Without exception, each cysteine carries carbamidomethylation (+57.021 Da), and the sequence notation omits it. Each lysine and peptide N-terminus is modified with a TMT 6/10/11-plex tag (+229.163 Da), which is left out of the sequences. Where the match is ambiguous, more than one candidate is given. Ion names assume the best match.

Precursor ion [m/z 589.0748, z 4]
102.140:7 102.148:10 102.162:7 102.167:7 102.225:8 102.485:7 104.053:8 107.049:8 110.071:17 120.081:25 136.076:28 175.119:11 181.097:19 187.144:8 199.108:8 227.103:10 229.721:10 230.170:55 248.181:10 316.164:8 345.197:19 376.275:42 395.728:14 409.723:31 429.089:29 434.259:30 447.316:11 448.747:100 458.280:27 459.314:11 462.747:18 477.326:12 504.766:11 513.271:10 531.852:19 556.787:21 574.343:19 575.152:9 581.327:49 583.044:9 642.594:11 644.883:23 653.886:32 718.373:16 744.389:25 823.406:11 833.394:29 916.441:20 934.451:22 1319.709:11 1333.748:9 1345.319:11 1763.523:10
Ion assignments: 104.053 = imm M | 230.170 = tag ion | 345.197 = b1 | 376.275 = y1 | 458.280 = b2 | 459.314 = y2-H2O | 477.326 = y2 | 531.852 = y5 2+ | 574.343 = y3-H2O | 644.883 = y7-H2O 2+ | 653.886 = y7 2+ | 718.373 = b4 | 833.394 = b5 | 916.441 = b6-H2O | 934.451 = b6
Suggested sequence: DIMEDTIEDKLDTK
Confidence in the match: 99%
Modifications: only the fixed ones
Explained intensity: 36%
Cleavages seen: 9 of 13
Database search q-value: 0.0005
Protein: Syntaxin-binding protein 1 (Stxbp1, P61765)
Taxon: Rattus norvegicus

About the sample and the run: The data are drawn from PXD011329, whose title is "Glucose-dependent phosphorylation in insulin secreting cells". In terms of species, the sample is from Rattus norvegicus. Protein digestion was performed with trypsin. Run on LTQ Orbitrap Elite.